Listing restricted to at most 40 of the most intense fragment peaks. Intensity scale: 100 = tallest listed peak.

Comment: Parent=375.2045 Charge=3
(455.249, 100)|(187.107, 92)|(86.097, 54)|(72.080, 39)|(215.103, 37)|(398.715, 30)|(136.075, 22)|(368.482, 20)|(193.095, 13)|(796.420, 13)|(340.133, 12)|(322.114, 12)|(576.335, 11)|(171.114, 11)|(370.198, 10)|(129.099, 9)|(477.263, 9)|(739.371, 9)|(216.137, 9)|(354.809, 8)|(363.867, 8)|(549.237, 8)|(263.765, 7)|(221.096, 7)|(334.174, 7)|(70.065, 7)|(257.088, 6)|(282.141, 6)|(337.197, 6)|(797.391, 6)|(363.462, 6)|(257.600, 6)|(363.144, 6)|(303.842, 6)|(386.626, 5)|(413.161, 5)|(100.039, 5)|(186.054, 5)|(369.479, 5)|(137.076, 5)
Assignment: DVLGYVDSKK, probability 0.98
Monoisotopic mass: 1122.5921 Da
Error: -0.4 ppm
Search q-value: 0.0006
Protein match: Small ribosomal subunit protein eS4 (rps4E, I3R7P7)
Position in protein: 45-54
Ions assigned: y(4) 477.263 | y(5) 576.335 | y(6)(2+) 370.198 | y(7) 796.420 | y(7)(2+) 398.715 | y(8)(2+) 455.249 | y(8)(3+) 303.842 | b(2) 215.103 | a(2) 187.107 | LG internal 171.114 | LGY internal 334.174 | imm. V 72.080 | imm. L/I 86.097 | imm. Y 136.075 | imm. Y M+1 137.076

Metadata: Organism(s): Haloferax mediterranei ATCC 33500. Experimental condition: strain: R-4 (ATCC 33500); material: membrane fraction (detergent micelles); genotype: wild type; treatment: anaerobic with 50 mM nitrate (denitrifying); time: 6 days anaerobic incubation; medium: 20% salt water with 0.5% yeast extract; extract: Triton X-100 solubilised membrane proteins; method: reversed-phase peptide LC, positive ESI QTOF, Auto MS/MS. The enzyme used for digestion was trypsin. Fragment ions were generated by CID.